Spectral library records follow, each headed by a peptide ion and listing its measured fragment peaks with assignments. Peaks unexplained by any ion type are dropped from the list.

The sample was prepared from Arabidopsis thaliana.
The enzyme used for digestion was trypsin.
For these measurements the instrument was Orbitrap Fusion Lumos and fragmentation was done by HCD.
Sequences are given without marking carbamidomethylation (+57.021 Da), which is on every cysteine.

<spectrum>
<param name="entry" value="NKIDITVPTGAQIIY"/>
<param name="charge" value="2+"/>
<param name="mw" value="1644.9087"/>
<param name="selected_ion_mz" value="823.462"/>
<data>
<pt mz="136.075" intensity="48" label="Imm-Y"/>
<pt mz="295.165" intensity="26" label="y2"/>
<pt mz="312.155" intensity="18" label="internal-DIT-H2O"/>
<pt mz="327.166" intensity="23" label="internal-PTGA"/>
<pt mz="330.166" intensity="18" label="internal-DIT"/>
<pt mz="356.228" intensity="16" label="b3"/>
<pt mz="455.224" intensity="96" label="internal-PTGAQ"/>
<pt mz="471.255" intensity="19" label="b4"/>
<pt mz="568.309" intensity="64" label="internal-PTGAQI"/>
<pt mz="584.339" intensity="34" label="b5"/>
<pt mz="667.376" intensity="16" label="b6-H2O"/>
<pt mz="685.388" intensity="13" label="b6"/>
<pt mz="766.444" intensity="28" label="y14++"/>
<pt mz="784.457" intensity="100" label="b7"/>
<pt mz="862.466" intensity="28" label="y8"/>
<pt mz="1110.614" intensity="19" label="b11"/>
<pt mz="1238.673" intensity="41" label="b12"/>
</data>
</spectrum>
Match confidence: confident

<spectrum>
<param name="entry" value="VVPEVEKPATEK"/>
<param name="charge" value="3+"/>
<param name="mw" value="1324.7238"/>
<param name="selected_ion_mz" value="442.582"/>
<data>
<pt mz="129.102" intensity="36" label="y1-H2O"/>
<pt mz="130.086" intensity="12" label="y1-NH3"/>
<pt mz="147.113" intensity="19" label="y1"/>
<pt mz="171.149" intensity="91" label="a2"/>
<pt mz="199.108" intensity="32" label="internal-PE-CO"/>
<pt mz="199.144" intensity="29" label="b2"/>
<pt mz="227.103" intensity="57" label="internal-PE"/>
<pt mz="258.145" intensity="6" label="y2-H2O"/>
<pt mz="273.151" intensity="9" label="y5++"/>
<pt mz="326.172" intensity="15" label="internal-VPE"/>
<pt mz="376.537" intensity="43" label="y10+++"/>
<pt mz="448.242" intensity="4" label="y4"/>
<pt mz="451.254" intensity="12" label="y8++"/>
<pt mz="455.215" intensity="12" label="internal-PEVE"/>
<pt mz="506.770" intensity="11" label="y9-H2O++"/>
<pt mz="515.775" intensity="11" label="y9++"/>
<pt mz="527.279" intensity="10" label="y5-H2O"/>
<pt mz="545.293" intensity="40" label="y5"/>
<pt mz="555.295" intensity="9" label="y10-H2O++"/>
<pt mz="564.302" intensity="100" label="y10++"/>
<pt mz="583.312" intensity="5" label="internal-PEVEK"/>
<pt mz="673.389" intensity="14" label="y6"/>
<pt mz="784.421" intensity="4" label="y7-H2O"/>
<pt mz="802.431" intensity="21" label="y7"/>
<pt mz="883.490" intensity="4" label="y8-H2O"/>
<pt mz="901.499" intensity="35" label="y8"/>
<pt mz="1012.530" intensity="4" label="y9-H2O"/>
<pt mz="1030.539" intensity="16" label="y9"/>
</data>
</spectrum>
Match confidence: confident

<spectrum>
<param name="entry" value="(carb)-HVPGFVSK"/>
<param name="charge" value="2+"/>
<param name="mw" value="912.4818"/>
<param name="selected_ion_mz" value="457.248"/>
<data>
<pt mz="110.071" intensity="18" label="Imm-H"/>
<pt mz="120.081" intensity="6" label="Imm-F"/>
<pt mz="129.102" intensity="18" label="y1-H2O"/>
<pt mz="130.086" intensity="10" label="y1-NH3"/>
<pt mz="147.113" intensity="19" label="y1"/>
<pt mz="153.077" intensity="27" label="a1"/>
<pt mz="155.082" intensity="6" label="internal-PG"/>
<pt mz="181.072" intensity="76" label="b1"/>
<pt mz="216.135" intensity="5" label="y2-H2O"/>
<pt mz="234.145" intensity="21" label="y2"/>
<pt mz="252.146" intensity="7" label="a2"/>
<pt mz="280.141" intensity="32" label="b2"/>
<pt mz="302.151" intensity="25" label="internal-PGF"/>
<pt mz="333.214" intensity="10" label="y3"/>
<pt mz="401.219" intensity="20" label="internal-VPGF"/>
<pt mz="480.282" intensity="3" label="y4"/>
<pt mz="488.251" intensity="8" label="internal-PGFVS"/>
<pt mz="537.302" intensity="8" label="y5"/>
<pt mz="581.283" intensity="3" label="b5"/>
<pt mz="616.346" intensity="6" label="y6-H2O"/>
<pt mz="634.357" intensity="100" label="y6"/>
<pt mz="733.425" intensity="16" label="y7"/>
</data>
</spectrum>
Match confidence: probable